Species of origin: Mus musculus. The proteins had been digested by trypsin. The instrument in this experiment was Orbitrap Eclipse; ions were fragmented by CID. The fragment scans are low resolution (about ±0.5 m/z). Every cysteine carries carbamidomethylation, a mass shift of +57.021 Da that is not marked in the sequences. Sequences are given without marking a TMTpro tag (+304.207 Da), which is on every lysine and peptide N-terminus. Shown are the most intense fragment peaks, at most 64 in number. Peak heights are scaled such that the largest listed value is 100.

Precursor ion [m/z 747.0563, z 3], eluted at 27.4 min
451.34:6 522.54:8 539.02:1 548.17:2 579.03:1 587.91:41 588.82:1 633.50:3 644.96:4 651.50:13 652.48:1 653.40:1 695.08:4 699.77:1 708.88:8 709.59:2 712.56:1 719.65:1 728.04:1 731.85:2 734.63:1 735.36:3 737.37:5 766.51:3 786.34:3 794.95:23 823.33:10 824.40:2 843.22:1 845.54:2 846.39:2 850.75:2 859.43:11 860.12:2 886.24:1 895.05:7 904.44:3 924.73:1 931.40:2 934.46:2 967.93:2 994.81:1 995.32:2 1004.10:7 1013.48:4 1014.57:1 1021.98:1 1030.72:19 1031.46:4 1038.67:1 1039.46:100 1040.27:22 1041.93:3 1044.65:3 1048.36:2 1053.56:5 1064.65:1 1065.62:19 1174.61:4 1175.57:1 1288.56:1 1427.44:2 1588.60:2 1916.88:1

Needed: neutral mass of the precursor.
Take the m/z, subtract 1.00728, multiply what remains by 3, and you get 2238.147 Da.

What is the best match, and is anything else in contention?
1. SRPSQAAGDNQGDEAK, probability 0.99

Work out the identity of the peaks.
y1 = 451.34, y2 = 522.54, b9^2+ = 587.91, y3-18 = 633.50, b10^2+ = 644.96, y3 = 651.50, y3 isotope = 652.48, b11^2+ = 708.88, b12^2+ = 737.37, y4 = 766.51, b13^2+ = 794.95, y5 = 823.33, y5 isotope = 824.40, y14^2+ = 846.39, b14^2+ = 859.43, b15^2+ = 895.05, y7 = 1065.62, b9 = 1174.61, b9 isotope = 1175.57

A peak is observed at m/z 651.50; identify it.
m/z 651.50 is labelled y3, which refers to the last 3 residues (EAK), charge 1+.

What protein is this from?
Thyroid hormone receptor-associated protein 3 (Thrap3, Q569Z6), residues 187 to 202.